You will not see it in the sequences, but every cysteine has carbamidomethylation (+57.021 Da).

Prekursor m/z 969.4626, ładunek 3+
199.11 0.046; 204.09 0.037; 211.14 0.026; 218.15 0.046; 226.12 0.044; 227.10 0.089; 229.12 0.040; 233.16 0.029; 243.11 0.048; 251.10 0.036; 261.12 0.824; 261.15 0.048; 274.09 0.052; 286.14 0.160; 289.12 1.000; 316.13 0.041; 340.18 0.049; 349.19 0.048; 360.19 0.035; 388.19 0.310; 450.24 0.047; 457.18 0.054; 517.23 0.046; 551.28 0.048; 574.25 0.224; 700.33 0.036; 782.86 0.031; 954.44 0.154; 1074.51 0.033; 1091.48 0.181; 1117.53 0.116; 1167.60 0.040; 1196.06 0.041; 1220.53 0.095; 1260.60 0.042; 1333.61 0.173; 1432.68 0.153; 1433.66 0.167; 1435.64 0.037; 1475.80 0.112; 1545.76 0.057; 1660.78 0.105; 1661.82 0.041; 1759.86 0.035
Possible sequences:
1. [Delta:H(2)C(2)]-DFVEGVSGGSWVDIVLEHGSCVTTMAK (prob. 90%)
Mods: an acetaldehyde adduct on the N-terminus
Share of listed intensity explained: 77%
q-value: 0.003
Peak annotations:
199.11 0.046 unassigned; 204.09 0.037 unassigned; 211.14 0.026 unassigned; 218.15 0.046 y2; 226.12 0.044 unassigned; 227.10 0.089 unassigned; 229.12 0.040 internal VE; 233.16 0.029 unassigned; 243.11 0.048 unassigned; 251.10 0.036 unassigned; 261.12 0.824 a2; 261.15 0.048 unassigned; 274.09 0.052 unassigned; 286.14 0.160 internal VEG; 289.12 1.000 b2; 316.13 0.041 unassigned; 340.18 0.049 unassigned; 349.19 0.048 y3; 360.19 0.035 a3; 388.19 0.310 b3; 450.24 0.047 y4; 457.18 0.054 unassigned; 517.23 0.046 b4; 551.28 0.048 y5; 574.25 0.224 b5; 700.33 0.036 unassigned; 782.86 0.031 unassigned; 954.44 0.154 y9; 1074.51 0.033 unassigned; 1091.48 0.181 y10; 1117.53 0.116 y21++; 1167.60 0.040 unassigned; 1196.06 0.041 unassigned; 1220.53 0.095 y11; 1260.60 0.042 unassigned; 1333.61 0.173 y12; 1432.68 0.153 y13; 1433.66 0.167 unassigned; 1435.64 0.037 unassigned; 1475.80 0.112 unassigned; 1545.76 0.057 y14; 1660.78 0.105 y15; 1661.82 0.041 unassigned; 1759.86 0.035 y16

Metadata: Species in the dataset: Aedes aegypti and Dengue virus. Proteins were subjected to digestion with trypsin.